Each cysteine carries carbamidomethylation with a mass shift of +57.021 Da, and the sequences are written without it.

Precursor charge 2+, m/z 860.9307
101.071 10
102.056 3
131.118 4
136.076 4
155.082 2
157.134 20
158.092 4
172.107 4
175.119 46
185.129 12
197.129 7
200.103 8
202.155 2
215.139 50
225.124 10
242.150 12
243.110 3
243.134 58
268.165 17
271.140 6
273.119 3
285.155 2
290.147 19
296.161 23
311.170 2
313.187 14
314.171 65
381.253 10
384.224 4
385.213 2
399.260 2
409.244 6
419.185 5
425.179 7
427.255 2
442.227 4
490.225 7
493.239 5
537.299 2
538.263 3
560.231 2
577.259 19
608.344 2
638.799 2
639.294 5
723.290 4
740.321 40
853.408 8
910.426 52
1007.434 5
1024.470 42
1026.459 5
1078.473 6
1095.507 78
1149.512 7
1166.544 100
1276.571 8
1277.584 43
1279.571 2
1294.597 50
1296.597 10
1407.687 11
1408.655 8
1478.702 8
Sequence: ELAIQAANGIYSAEDR
P(correct): 0.99
Mods: none | Calculated mass: 1719.8428 Da | Precursor error: +2.4 ppm | Share of listed intensity explained: 89% | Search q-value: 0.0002 | Neutral mass: 1719.847 Da
Explained peaks:
mz,ion
101.071,imm Q
102.056,a(1)
136.076,imm Y
157.134,int LA-CO
158.092,y(1)-NH3
172.107,int QA-CO
175.119,y(1)
185.129,int LA
200.103,int QA
215.139,a(2)
225.124,b(2)-H2O
242.150,int IQ
243.110,int ANG
243.134,b(2)
271.140,int QAA
273.119,y(2)-NH3
285.155,int NGI
290.147,y(2)
296.161,b(3)-H2O
313.187,int AIQ
314.171,b(3)
384.224,int AIQA
399.260,a(4)
409.244,b(4)-H2O
419.185,y(3)
427.255,b(4)
490.225,y(4)
537.299,b(5)-H2O
560.231,y(5)-NH3
577.259,y(5)
608.344,b(6)-H2O
638.799,y(12)-H2O(2+)
639.294,y(12)-NH3(2+)
723.290,y(6)-NH3
740.321,y(6)
853.408,y(7)
910.426,y(8)
1007.434,y(9)-NH3
1024.470,y(9)
1078.473,y(10)-NH3
1095.507,y(10)
1149.512,y(11)-NH3
1166.544,y(11)
1277.584,y(12)-NH3
1294.597,y(12)
1407.687,y(13)

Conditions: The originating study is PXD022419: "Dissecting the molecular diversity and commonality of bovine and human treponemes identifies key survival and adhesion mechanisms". Sample conditions: organism: Treponema pedis; material: cell pellet. Proteolytic enzyme: trypsin. What were the spectra measured on? Q Exactive.